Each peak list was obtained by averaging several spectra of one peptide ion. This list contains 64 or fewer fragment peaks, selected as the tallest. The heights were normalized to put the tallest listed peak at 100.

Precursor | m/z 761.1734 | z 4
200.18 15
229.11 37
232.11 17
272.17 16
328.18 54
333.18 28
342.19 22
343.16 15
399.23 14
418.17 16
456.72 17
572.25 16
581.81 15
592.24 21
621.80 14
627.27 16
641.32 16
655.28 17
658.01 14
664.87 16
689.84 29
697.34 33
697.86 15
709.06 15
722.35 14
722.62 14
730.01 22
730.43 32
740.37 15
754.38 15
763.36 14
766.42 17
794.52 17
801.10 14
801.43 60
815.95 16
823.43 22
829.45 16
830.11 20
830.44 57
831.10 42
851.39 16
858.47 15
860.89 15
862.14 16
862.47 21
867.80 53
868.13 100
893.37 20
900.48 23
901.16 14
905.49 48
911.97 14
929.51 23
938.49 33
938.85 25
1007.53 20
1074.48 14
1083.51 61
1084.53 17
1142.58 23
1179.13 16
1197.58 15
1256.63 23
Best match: DLVLLSC[Carbamidomethyl]VGLRPILVHGGGPEINSWLAR - good
PTMs: carbamidomethylation on C7; Molecular formula: C137H225N39O37S; Calculated monoisotopic mass: 3040.6644 Da
Matched peaks:
  868.13 y24³⁺ iso1
  830.44 y23³⁺ iso1
  328.18 b3
  867.80 y24³⁺
  905.49 y25³⁺
  229.11 b2
  697.34 y13²⁺
  1142.58 y10
  1256.63 y12
  900.48 b8
  830.11 y23³⁺
  801.10 y22³⁺
  658.01 y18³⁺

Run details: The sample analysed here came from Zea mays. The experiment used CID for fragmentation.